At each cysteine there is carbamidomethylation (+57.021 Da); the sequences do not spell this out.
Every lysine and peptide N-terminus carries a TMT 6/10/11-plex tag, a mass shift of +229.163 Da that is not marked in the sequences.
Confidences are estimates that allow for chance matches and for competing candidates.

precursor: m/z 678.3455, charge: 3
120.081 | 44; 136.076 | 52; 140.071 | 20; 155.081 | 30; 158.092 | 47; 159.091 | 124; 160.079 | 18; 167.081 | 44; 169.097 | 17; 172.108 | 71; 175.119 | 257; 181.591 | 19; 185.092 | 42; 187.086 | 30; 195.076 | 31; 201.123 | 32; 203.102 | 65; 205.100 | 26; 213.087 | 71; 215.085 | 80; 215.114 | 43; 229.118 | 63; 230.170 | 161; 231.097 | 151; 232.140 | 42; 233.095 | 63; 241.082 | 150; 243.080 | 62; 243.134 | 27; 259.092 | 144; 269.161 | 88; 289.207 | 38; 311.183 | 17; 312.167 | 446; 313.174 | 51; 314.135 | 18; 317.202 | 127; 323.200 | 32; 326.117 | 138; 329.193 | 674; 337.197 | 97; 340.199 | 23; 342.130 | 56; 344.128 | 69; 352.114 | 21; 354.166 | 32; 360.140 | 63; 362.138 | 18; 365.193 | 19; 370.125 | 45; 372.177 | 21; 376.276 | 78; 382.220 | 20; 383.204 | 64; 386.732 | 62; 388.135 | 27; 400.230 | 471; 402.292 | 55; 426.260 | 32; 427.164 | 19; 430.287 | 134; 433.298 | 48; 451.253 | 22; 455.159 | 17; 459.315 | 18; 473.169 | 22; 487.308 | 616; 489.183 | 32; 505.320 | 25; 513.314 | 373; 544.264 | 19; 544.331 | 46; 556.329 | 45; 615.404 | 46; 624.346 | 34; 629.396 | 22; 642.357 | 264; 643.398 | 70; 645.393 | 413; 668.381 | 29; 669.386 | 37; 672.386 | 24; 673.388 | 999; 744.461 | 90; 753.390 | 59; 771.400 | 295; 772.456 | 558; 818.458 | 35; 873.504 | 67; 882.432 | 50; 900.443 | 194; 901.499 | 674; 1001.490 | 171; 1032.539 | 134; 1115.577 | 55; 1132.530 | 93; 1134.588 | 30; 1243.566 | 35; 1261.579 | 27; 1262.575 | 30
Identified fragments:
mz,ion
175.119,y1 +R
232.140,y2 +G
329.193,y3 +P
400.230,y4 +A
513.314,y5 +L
642.357,y6 +E
771.400,y7 +E
900.443,y8 +E
1001.490,y9 +T
1132.530,y10 +M
1261.579,y11 +E
317.202,b1 +S
430.287,b2 +L
487.308,b3 +G
673.388,b4 +W
772.456,b5 +V
901.499,b6 +E
1032.539,b7 +M
158.092,y1-NH3
215.114,y2-NH3
311.183,y3-H2O
312.167,y3-NH3
382.220,y4-H2O
383.204,y4-NH3
624.346,y6-H2O
753.390,y7-H2O
882.432,y8-H2O
1243.566,y11-H2O
1115.577,b8-H2O
289.207,a1
402.292,a2
459.315,a3
645.393,a4
744.461,a5
873.504,a6
155.081,internal PG
169.097,internal AP
201.123,internal VE-CO
203.102,internal TE-CO
205.100,internal MT-CO
213.087,internal TE-H2O
215.085,internal MT-H2O
229.118,internal VE
231.097,internal TE
233.095,internal MT
241.082,internal EE-H2O
243.134,internal EL
259.092,internal EE
342.130,internal TEE-H2O
344.128,internal EMT-H2O
354.166,internal EEL-H2O
360.140,internal TEE
362.138,internal EMT
370.125,internal EEE-H2O
372.177,internal EEL
388.135,internal EEE
489.183,internal TEEE
159.091,immonium W
230.170,tag ion
1262.575,y11 iso1
Suggested sequence: SLGWVEMTEEELAPGR
Confidence: 0.99
Elemental formula: C86[13C]4H142N21[15N]O29S
Calculated monoisotopic mass: 2032.0138 Da
Error: +0.4 ppm
Explained intensity: 85%
Bond coverage: 15 of 15
Source protein: Amyloid beta precursor protein binding family B member 1 (Apbb1, P46933)
Residues: 375-390
Species: Rattus norvegicus
Precursor neutral mass: 2032.015 Da
Residues the ladder does not order: none

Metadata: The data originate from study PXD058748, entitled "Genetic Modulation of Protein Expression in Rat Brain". Organism(s): Rattus norvegicus. Conditions of this sample: material: whole brain. Proteins were digested with trypsin. Fragment spectra were generated by HCD and measured on Orbitrap Fusion.